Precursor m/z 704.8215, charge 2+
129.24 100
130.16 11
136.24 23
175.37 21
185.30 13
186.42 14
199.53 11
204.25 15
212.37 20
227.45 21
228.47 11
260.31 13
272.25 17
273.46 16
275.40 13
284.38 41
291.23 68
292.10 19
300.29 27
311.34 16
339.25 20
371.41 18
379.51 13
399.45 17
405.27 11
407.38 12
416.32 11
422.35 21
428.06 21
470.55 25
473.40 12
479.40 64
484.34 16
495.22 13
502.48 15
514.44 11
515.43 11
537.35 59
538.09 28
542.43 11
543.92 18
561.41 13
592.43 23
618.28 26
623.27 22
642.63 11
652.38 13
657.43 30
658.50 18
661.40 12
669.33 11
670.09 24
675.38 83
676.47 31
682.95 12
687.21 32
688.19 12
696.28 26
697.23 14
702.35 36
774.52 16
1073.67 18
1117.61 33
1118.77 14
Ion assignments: 175.37: y1 +R; 542.43: y4 +YGF; 702.35: y5 +C[+57.0215]; 1117.61: y9; 407.38: b3 +YKD; 1118.77: y9 isotope
Likeliest peptide: YKDSNVC[+57.0215]YGFR
Confidence: 0.90
Modifications: carbamidomethylation on C7 | Monoisotopic mass: 1407.6241 Da | Precursor mass error: +3.1 ppm | Intensity explained: 9% | Cleavages seen: 5 of 10 | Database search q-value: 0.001 | Residues the ladder does not order: Y1-K2, S4-V6, Y8-F10

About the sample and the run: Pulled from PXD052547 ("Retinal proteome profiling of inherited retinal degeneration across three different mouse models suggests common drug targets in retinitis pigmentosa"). Sample from Mus musculus. Sample details: material: retina; genotype: RhoP23H/WT heterozygous; health: retinitis pigmentosa model (autosomal dominant). Digestion protease: trypsin. MS/MS on Orbitrap Fusion Lumos, fragmentation by HCD. Fragment m/z values are accurate only to about 0.5.